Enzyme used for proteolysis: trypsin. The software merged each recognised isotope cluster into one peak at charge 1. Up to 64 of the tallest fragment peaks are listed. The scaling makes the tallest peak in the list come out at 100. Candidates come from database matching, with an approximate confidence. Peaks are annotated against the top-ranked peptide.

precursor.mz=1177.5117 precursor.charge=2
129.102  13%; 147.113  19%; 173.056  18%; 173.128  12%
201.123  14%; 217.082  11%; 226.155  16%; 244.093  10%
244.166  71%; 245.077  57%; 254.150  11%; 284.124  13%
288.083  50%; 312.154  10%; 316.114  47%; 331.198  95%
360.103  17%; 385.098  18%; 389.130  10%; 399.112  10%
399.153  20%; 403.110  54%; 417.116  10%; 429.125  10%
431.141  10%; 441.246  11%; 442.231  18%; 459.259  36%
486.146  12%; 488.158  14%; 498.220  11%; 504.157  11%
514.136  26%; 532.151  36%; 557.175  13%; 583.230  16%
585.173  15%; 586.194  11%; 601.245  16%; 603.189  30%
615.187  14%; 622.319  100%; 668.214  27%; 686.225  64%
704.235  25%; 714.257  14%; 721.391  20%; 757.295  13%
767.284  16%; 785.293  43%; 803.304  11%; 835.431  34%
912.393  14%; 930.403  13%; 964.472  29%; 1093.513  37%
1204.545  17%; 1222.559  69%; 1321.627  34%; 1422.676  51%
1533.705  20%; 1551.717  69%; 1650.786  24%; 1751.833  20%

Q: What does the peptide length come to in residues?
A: Residue count: 21.

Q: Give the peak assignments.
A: 147.113 [y1 +K], 244.166 [y2 +P], 331.198 [y3 +S], 459.259 [y4 +Q], 622.319 [y5 +Y], 721.391 [y6 +V], 835.431 [y7 +N], 964.472 [y8 +E], 1093.513 [y9 +E], 1222.559 [y10 +E], 1321.627 [y11 +V], 1422.676 [y12 +T], 1551.717 [y13 +E], 1650.786 [y14 +V], 1751.833 [y15 +T], 173.056 [b2 +DG], 288.083 [b3 +D], 403.110 [b4 +D], 532.151 [b5 +E], 603.189 [b6 +A], 704.235 [b7 +T], 803.304 [b8 +V], 129.102 [y1-H2O], 226.155 [y2-H2O], 441.246 [y4-H2O], 442.231 [y4-NH3], 1204.545 [y10-H2O], 1533.705 [y13-H2O], 385.098 [b4-H2O], 514.136 [b5-H2O], 585.173 [b6-H2O], 686.225 [b7-H2O], 785.293 [b8-H2O], 504.157 [a5], 173.128 [int(TV-CO)], 201.123 [int(TV)], 217.082 [int(DE-CO)], 244.093 [int(EN)], 245.077 [int(DE)], 316.114 [int(DEA)], 360.103 [int(DDE)], 431.141 [int(DDEA)]

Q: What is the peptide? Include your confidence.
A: DGDDEATVETVEEENVYQSPK 99%

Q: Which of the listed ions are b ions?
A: b2, b3, b4, b5, b6, b7 and b8.

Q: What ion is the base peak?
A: The peak at m/z 622.319 comes from y5, that is, the last 5 residues (YQSPK), charge 1+.